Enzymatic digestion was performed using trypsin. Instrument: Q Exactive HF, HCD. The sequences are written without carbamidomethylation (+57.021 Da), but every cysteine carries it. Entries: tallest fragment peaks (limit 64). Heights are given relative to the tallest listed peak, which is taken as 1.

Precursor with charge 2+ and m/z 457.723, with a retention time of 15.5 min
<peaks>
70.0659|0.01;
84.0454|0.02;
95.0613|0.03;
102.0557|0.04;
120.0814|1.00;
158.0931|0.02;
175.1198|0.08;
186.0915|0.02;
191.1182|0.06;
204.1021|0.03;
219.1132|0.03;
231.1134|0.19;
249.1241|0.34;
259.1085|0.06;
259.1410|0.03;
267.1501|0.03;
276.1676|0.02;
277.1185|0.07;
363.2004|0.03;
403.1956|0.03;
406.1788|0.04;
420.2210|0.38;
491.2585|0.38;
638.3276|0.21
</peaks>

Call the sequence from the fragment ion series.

The precursor ion (m/z 457.723, charge 2+) has a neutral mass of 913.431 Da.

Start at 19.018 (water plus a proton) and follow the y series from the C-terminus:
y1 175.1198: +156.1020 = R
y2 276.1676: +101.0478 = T
y3 363.2004: +87.0328 = S
y4 420.2210: +57.0206 = G
y5 491.2585: +71.0375 = A
y6 638.3276: +147.0691 = F
Interval from the last y ion to the full peptide (MH+): 276.11 = a gap, perhaps E + F

Reading, N- to C-terminus: [276.11 Da]FAGSTR (unresolved stretches are given as masses).

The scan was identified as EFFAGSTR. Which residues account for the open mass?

The gap of 276.11 is EF, calculated 276.111.
Its calculated mass is 913.429 Da, and the precursor gives 913.431.

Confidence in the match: very strong
Interpreted peaks: 175.1198 = y1 | 276.1676 = y2 | 363.2004 = y3 | 420.2210 = y4 | 491.2585 = y5 | 638.3276 = y6 | 277.1185 = b2 | 158.0931 = y1-NH3 | 259.1410 = y2-NH3 | 403.1956 = y4-NH3 | 259.1085 = b2-H2O | 406.1788 = b3-H2O | 102.0557 = a1 | 249.1241 = a2 | 191.1182 = internal FA-CO | 219.1132 = internal FA | 84.0454 = E-H2O immonium | 120.0814 = F immonium